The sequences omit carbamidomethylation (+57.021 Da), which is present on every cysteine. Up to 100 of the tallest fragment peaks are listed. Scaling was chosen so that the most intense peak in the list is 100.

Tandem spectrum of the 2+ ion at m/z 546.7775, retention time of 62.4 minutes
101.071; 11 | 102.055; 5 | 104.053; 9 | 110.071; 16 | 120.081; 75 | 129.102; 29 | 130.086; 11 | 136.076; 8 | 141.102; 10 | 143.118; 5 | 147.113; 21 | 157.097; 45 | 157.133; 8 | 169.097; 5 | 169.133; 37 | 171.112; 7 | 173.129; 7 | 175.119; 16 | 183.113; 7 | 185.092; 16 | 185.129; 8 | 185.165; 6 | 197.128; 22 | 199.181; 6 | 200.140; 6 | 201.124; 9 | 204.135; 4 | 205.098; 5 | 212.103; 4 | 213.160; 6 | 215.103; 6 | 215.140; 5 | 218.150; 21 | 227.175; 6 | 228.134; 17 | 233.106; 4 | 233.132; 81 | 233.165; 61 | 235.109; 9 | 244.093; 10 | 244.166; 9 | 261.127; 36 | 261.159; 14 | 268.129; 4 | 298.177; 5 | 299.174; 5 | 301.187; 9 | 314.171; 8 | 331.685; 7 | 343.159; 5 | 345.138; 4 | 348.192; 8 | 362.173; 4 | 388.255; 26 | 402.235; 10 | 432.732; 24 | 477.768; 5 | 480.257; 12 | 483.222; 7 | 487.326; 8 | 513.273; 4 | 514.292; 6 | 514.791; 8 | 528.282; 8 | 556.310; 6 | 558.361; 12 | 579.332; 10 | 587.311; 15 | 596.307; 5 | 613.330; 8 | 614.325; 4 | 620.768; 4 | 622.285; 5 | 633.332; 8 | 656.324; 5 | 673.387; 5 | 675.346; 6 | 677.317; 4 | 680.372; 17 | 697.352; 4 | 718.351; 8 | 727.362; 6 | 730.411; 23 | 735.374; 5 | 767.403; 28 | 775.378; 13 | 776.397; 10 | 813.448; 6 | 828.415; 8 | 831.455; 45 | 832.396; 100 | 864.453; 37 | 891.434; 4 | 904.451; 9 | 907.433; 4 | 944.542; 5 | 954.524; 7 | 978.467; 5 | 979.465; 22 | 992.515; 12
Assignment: LFGGMGQTGPK, 0.99
Modifications: none; Calculated monoisotopic mass: 1091.5434 Da; Precursor error: -2.7 ppm; Cleavages seen: 9 of 10; Specificity: one end was not made by the enzyme; Order not shown by the fragments: G6-Q7
Peak labels:
147.11: y1 +K
244.17: y2 +P
301.19: y3 +G
402.24: y4 +T
587.31: y6 +GQ
718.35: y7 +M
775.38: y8 +G
832.40: y9 +G
979.47: y10 +F
261.16: b2 +LF
129.10: y1-H2O
130.09: y1-NH3
233.17: a2
101.07: Q immonium
104.05: M immonium
120.08: F immonium

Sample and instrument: Digestion protease: trypsin. Frag. method: HCD.